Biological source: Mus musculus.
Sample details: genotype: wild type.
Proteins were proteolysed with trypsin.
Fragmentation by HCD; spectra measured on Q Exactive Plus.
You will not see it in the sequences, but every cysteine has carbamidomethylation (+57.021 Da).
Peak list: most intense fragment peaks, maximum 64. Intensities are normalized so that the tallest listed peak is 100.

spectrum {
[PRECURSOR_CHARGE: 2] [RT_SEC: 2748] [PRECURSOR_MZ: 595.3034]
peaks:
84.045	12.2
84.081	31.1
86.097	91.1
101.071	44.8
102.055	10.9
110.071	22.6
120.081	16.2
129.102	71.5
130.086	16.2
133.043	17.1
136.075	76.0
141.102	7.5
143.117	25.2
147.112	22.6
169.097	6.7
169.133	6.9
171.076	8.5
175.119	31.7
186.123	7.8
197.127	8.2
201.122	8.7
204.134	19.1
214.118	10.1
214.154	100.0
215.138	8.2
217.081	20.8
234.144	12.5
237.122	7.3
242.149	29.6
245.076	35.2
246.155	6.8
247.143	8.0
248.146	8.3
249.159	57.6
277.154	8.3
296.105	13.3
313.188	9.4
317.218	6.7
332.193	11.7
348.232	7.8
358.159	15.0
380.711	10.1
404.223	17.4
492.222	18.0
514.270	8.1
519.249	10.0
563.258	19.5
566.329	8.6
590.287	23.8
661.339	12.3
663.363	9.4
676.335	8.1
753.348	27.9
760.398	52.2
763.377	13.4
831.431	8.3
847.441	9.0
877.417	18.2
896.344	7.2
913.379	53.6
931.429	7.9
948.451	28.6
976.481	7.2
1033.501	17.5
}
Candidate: unassigned
Measured neutral mass: 1188.592 Da